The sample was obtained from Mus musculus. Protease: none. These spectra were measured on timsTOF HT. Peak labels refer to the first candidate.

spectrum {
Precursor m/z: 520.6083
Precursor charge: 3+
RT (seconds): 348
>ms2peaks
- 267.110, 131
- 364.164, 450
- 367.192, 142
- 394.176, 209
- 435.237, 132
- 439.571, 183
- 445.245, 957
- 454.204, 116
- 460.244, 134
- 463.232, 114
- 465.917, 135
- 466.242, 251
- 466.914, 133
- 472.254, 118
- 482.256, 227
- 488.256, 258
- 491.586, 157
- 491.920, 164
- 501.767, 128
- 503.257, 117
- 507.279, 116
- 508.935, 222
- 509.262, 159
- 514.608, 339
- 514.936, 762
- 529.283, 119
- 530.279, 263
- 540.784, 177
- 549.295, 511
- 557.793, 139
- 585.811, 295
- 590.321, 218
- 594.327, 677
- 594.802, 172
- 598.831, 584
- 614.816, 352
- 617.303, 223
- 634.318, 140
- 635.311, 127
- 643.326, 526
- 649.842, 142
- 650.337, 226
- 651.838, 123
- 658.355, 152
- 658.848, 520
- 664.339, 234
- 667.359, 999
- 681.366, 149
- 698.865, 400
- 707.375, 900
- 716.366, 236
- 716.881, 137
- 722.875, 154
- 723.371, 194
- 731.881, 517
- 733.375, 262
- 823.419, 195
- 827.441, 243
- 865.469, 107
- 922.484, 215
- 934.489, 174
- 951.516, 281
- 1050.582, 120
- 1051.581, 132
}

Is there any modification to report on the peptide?
None to report.

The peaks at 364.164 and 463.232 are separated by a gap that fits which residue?
The gap is 99.068, which matches valine (V), residue mass 99.068.

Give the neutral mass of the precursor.
1558.803 Da, found by subtracting 1.00728 from the m/z and multiplying the difference by 3.

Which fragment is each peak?
y12++ at 667.36, y12+++ at 445.25, b13++ at 707.38, precursor-NH3+++ at 514.94, y11++ at 598.83, b12++ at 643.33, y12-NH3++ at 658.85, y13++ at 731.88, y10++ at 549.30, b3 at 364.16, b13-NH3++ at 698.87, b11++ at 614.82, precursor-H2O+++ at 514.61, b6 at 733.38, y13+++ at 488.26, y8 at 827.44, y6 at 617.30, y11-NH3++ at 590.32, y13-NH3++ at 723.37, y10-NH3++ at 540.78, y13-H2O++ at 722.88, b6++ at 367.19, b12-H2O++ at 634.32, b10++ at 557.79, a4 at 435.24, int(EH) at 267.11, b9++ at 529.28, y5 at 503.26, int(HVNR) at 507.28, b4 at 463.23

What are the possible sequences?
PEHVNRPINGNGKQ 99%